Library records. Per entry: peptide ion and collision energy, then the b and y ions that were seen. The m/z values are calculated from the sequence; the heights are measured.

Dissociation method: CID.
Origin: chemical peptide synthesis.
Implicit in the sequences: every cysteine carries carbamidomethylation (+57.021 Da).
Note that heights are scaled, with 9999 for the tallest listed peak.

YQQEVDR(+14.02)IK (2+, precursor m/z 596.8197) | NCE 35
901.510 ... 9999 y7
430.314 ... 5698 y3
773.452 ... 5698 y6
292.129 ... 4699 b2
644.409 ... 3798 y5
545.341 ... 3200 y4
1046.526 ... 3100 b8
515.288 ... 2900 y8(2+)
451.259 ... 2199 y7(2+)
763.326 ... 1600 b6
549.230 ... 1300 b4
933.442 ... 1300 b7
420.188 ... 1100 b3
467.225 ... 700 b7(2+)
648.299 ... 600 b5
523.767 ... 500 b8(2+)
1029.569 ... 500 y8
260.197 ... 400 y2

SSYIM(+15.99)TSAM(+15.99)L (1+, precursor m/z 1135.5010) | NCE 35
1004.406 ... 9999 b9
685.290 ... 5971 y6
798.374 ... 3247 y7
538.254 ... 3117 y5
857.371 ... 3117 b8
699.302 ... 2597 b6
961.437 ... 1817 y8
786.334 ... 1688 b7
598.254 ... 1039 b5
350.174 ... 260 y3
437.206 ... 260 y4

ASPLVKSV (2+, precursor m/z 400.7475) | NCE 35
321.713 ... 9999 y6(2+)
642.419 ... 1200 y6
298.692 ... 500 b6(2+)
159.076 ... 400 b2
205.118 ... 200 y2
369.213 ... 200 b4
432.282 ... 200 y4
468.282 ... 200 b5
333.213 ... 100 y3
365.229 ... 100 y7(2+)
545.366 ... 100 y5
596.377 ... 100 b6

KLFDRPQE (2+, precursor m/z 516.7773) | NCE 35
791.368 ... 9999 y6
904.452 ... 8300 y7
529.273 ... 3100 y4
504.282 ... 2500 b4
644.300 ... 2300 y5
443.251 ... 1400 b7(2+)
452.730 ... 1200 y7(2+)
373.172 ... 1000 y3
660.383 ... 900 b5
242.186 ... 700 b2
389.255 ... 400 b3
396.188 ... 200 y6(2+)
885.494 ... 200 b7
757.436 ... 100 b6

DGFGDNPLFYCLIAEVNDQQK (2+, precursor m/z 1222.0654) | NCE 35
931.448 ... 9999 y8
1480.710 ... 7797 y12
1317.647 ... 5400 y11
860.411 ... 4099 y7
1627.778 ... 3701 y13
1512.683 ... 3601 b13
1044.532 ... 3300 y9
731.368 ... 2700 y6
963.421 ... 2600 b9
632.300 ... 2400 y5
1837.915 ... 2400 y15
1126.484 ... 2199 b10
1157.616 ... 2199 y10
1583.720 ... 1800 b14
1399.599 ... 1500 b12
1164.552 ... 1200 y20(2+)
1811.831 ... 1200 b16
816.352 ... 1000 b8
1712.762 ... 1000 b15
1136.041 ... 900 y19(2+)
1286.515 ... 700 b11
976.483 ... 600 y16(2+)
1062.507 ... 600 y18(2+)
518.257 ... 500 y4
606.215 ... 500 b6
919.461 ... 500 y15(2+)
1740.863 ... 300 y14
1951.958 ... 300 y16
403.230 ... 200 y3
1925.874 ... 200 b17
740.859 ... 100 y12(2+)
1033.996 ... 100 y17(2+)

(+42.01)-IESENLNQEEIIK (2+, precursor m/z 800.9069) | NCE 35
873.468 ... 9999 y7
728.346 ... 7201 b6
1100.595 ... 4699 y9
759.425 ... 4299 y6
1454.701 ... 3899 b12
723.360 ... 3200 y12(2+)
986.552 ... 2800 y8
658.838 ... 2600 y11(2+)
1341.617 ... 2600 b11
373.281 ... 2500 y3
502.324 ... 2500 y4
631.366 ... 2099 y5
1099.490 ... 1999 b9
970.448 ... 1800 b8
615.262 ... 1700 b5
1228.533 ... 1100 b10
1229.637 ... 1100 y10
260.197 ... 900 y2
285.145 ... 900 b2
501.219 ... 800 b4
1316.669 ... 700 y11
372.177 ... 400 b3
550.801 ... 400 y9(2+)
437.237 ... 300 y7(2+)
842.389 ... 200 b7
493.779 ... 100 y8(2+)

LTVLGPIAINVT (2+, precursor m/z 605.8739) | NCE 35
694.450 ... 9999 b7
517.298 ... 9713 y5
878.571 ... 9713 b9
784.456 ... 8284 y8
427.292 ... 5425 b4
446.261 ... 4857 y4
333.177 ... 4285 y3
765.487 ... 4285 b8
992.614 ... 3427 b10
1091.682 ... 2855 b11
484.313 ... 1714 b5
314.207 ... 1143 b3
581.366 ... 1143 b6
897.540 ... 1143 y9
727.435 ... 857 y7
215.139 ... 571 b2
219.134 ... 571 y2

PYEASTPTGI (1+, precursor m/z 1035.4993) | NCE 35
461.203 ... 9999 b4
649.283 ... 9721 b6
387.224 ... 8056 y4
488.271 ... 5000 y5
390.166 ... 3610 b3
904.405 ... 3610 b9
646.341 ... 2221 y7
775.383 ... 2221 y8
847.383 ... 1666 b8
548.235 ... 1111 b5
746.336 ... 1111 b7
575.304 ... 833 y6
938.447 ... 555 y9

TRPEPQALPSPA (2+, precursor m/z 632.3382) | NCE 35
893.484 ... 9999 b8
371.193 ... 4699 y4
780.400 ... 2199 b7
484.277 ... 2099 y5
1077.569 ... 1800 b10
187.108 ... 1600 y2
1006.520 ... 1300 y10
495.772 ... 700 b9(2+)
539.288 ... 700 b10(2+)
258.156 ... 600 b2
447.246 ... 600 b8(2+)
587.814 ... 500 b11(2+)
555.314 ... 400 y6
709.363 ... 400 b6
274.140 ... 200 y3

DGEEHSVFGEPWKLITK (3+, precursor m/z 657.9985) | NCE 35
443.281 ... 9999 y7(2+)
771.427 ... 8569 y13(2+)
885.556 ... 8569 y7
702.898 ... 6429 y12(2+)
1087.433 ... 6072 b10
835.949 ... 5714 y14(2+)
913.441 ... 4642 b16(2+)
806.376 ... 3215 b14(2+)
901.369 ... 2857 b8
602.424 ... 2500 y5
609.848 ... 2500 y10(2+)
754.300 ... 2500 b7
788.503 ... 2500 y6
568.200 ... 1785 b5
862.918 ... 1785 b15(2+)
958.390 ... 1785 b9
284.604 ... 1429 b5(2+)
474.329 ... 1429 y4
536.313 ... 1429 y9(2+)
248.160 ... 1071 y2
1071.620 ... 1071 y9
302.098 ... 714 b3
361.245 ... 714 y3
431.141 ... 714 b4
544.220 ... 714 b10(2+)
592.746 ... 714 b11(2+)
749.833 ... 714 b13(2+)
900.470 ... 714 y15(2+)
1218.688 ... 357 y10
1370.565 ... 357 b12